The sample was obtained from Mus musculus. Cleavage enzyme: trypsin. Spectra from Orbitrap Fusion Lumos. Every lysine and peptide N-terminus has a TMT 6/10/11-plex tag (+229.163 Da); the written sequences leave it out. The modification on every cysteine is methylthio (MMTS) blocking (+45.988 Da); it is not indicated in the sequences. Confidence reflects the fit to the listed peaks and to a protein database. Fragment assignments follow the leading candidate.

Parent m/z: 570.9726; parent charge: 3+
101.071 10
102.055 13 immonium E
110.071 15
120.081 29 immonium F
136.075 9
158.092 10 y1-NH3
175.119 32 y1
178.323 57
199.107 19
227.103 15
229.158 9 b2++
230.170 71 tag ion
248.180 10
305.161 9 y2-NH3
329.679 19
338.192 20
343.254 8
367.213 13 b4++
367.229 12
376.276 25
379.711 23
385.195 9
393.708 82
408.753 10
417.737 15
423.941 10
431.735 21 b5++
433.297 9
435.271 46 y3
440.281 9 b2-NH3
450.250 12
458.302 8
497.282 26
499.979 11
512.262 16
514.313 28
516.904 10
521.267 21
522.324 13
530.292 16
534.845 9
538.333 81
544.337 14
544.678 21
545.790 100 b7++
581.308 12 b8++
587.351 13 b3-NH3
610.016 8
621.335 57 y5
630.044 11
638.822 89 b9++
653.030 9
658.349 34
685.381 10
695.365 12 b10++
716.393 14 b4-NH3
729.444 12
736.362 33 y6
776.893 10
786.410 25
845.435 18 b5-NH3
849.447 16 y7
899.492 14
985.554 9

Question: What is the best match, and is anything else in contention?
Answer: ARFEELN(deam)ADLFR [confident]

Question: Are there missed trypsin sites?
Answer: Number missed: 1, directly after R2.

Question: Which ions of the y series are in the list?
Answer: y1, y3, y5, y6 and y7.

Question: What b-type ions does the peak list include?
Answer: b2, b4, b5, b7, b8, b9 and b10.